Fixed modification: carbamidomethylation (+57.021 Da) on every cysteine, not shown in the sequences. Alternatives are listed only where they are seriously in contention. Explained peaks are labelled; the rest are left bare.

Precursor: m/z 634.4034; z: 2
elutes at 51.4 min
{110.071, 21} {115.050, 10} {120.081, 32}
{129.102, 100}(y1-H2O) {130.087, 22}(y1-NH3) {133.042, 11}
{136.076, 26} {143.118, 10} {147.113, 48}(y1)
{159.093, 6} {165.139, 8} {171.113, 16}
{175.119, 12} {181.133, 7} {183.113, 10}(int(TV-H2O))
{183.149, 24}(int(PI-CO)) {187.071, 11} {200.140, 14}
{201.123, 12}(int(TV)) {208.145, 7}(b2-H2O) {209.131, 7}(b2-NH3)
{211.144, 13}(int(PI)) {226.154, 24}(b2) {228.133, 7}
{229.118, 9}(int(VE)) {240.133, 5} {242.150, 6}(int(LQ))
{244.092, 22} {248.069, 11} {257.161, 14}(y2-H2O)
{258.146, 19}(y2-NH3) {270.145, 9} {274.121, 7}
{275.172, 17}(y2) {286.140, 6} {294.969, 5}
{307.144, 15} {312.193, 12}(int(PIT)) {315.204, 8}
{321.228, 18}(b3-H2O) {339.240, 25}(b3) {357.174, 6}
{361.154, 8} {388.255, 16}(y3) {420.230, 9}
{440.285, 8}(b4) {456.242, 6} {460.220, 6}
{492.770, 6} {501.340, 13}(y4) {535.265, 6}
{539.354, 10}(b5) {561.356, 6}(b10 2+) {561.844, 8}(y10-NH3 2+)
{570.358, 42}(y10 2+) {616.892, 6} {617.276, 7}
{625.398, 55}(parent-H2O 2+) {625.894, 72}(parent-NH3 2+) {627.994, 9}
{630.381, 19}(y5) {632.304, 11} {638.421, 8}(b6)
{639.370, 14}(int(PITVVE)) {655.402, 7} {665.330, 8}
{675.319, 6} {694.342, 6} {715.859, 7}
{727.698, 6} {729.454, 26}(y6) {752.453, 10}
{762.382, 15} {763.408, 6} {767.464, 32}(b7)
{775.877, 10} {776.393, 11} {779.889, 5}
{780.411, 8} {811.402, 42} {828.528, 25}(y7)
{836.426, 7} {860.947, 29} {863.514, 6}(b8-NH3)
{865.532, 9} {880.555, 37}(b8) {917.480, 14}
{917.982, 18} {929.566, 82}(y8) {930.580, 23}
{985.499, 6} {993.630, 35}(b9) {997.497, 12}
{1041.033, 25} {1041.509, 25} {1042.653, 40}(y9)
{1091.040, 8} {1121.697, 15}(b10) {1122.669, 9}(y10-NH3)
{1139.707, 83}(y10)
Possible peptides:
* KPITVVEILQK, probability 99%
Mods: none | Molecular formula: C59H106N14O16 | Theoretical neutral mass: 1266.7911 Da | Error: +0.9 ppm | Bonds covered: 10 of 10 | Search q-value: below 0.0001 | Protein: Reversion-inducing cysteine-rich protein with Kazal motifs (Reck, Q9Z0J1) | Residues: 851-861 | Taxon: Mus musculus | Measured neutral mass: 1266.792 Da | Order not fixed by the main ion series: none

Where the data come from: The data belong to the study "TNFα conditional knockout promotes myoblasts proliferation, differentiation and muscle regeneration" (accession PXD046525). Origin (species): Mus musculus. Sample details: material: primary myoblasts; genotype: floxed control (Tnf flox); time: 2 days differentiation; extract: cytoplasmic protein fraction. Digestion of the proteins employed trypsin. Recorded with HCD fragmentation (instrument: Orbitrap Exploris 480).